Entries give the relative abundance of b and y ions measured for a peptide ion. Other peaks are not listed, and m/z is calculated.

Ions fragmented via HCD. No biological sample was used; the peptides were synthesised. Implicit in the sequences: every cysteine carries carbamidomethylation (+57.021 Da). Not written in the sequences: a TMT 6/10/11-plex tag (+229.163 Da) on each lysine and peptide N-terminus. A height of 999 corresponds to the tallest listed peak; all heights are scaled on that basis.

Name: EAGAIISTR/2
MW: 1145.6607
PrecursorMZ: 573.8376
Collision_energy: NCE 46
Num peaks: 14
175.119 460 y1
276.167 80 y2
359.213 230 b1
363.199 70 y3
430.250 100 b2
476.283 50 y4
487.271 400 b3
558.308 999 b4
589.367 30 y5
660.404 20 y6
671.393 360 b5
717.425 40 y7
784.477 40 b6
788.462 140 y8

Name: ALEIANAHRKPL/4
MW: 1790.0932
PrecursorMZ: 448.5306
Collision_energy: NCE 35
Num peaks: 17
132.102 40 y1
229.155 50 y2
248.176 80 y4+++
301.207 260 b1
355.556 20 y7+++
371.760 40 y4++
414.291 470 b2
440.290 140 y5++
475.809 200 y6++
532.830 549 y7++
543.334 999 b3
568.349 839 y8++
586.413 40 y3
624.891 170 y9++
656.418 180 b4
689.412 20 y10++
727.455 50 b5

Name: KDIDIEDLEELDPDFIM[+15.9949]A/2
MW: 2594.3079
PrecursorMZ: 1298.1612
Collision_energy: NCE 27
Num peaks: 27
237.090 120 y2
350.174 120 y3
497.243 60 y4
702.455 70 b2
709.323 749 y6
765.427 50 b9++
815.539 30 b3
824.349 150 y7
829.948 130 b10++
886.490 110 b11++
930.566 120 b4
937.434 40 y8
944.004 999 b12++
992.530 20 b13++
1043.650 40 b5
1050.043 310 b14++
1066.476 40 y9
1123.578 340 b15++
1172.693 50 b6
1180.120 400 b16++
1253.637 190 b17++
1287.720 100 b7
1400.804 30 b8
1529.846 40 b9
1658.889 40 b10
1771.973 50 b11
1887.000 120 b12

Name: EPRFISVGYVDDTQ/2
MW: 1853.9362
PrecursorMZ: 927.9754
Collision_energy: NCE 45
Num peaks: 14
147.076 639 y1
248.124 190 y2
359.213 999 b1
456.266 60 b2
529.813 70 b7++
558.324 250 b8++
612.367 90 b3
639.856 70 b9++
746.904 30 b11++
759.435 50 b4
804.417 40 b12++
959.551 90 b6
1115.641 170 b8
1278.704 30 b9

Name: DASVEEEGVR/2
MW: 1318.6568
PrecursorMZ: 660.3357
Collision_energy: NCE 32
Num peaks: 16
175.119 969 y1
331.209 759 y3
345.197 430 b1
416.234 250 b2
460.251 509 y4
503.266 250 b3
589.294 440 y5
602.335 400 b4
718.337 170 y6
731.377 909 b5
860.420 999 b6
904.437 310 y8
975.474 999 y9
989.462 959 b7
1046.484 909 b8
1145.552 549 b9

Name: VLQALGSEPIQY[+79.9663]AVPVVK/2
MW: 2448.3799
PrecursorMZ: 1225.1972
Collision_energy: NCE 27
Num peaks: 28
329.239 80 b1
376.276 340 y1
442.323 90 b2
475.344 170 y2
570.381 90 b3
574.413 20 y3
641.418 150 b4
671.465 999 y4
754.502 230 b5
770.534 70 y5
811.524 80 b6
841.571 50 y6
898.556 100 b7
904.992 20 y14++
1004.539 20 y16++
1027.599 430 b8
1084.600 40 y7
1237.735 90 b10
1365.794 40 b11
1422.796 300 y10
1608.824 30 b12
1638.870 50 y12
1679.861 60 b13
1695.892 120 y13
1778.929 420 b14
1808.976 40 y14
1880.013 30 y15
1975.050 40 b16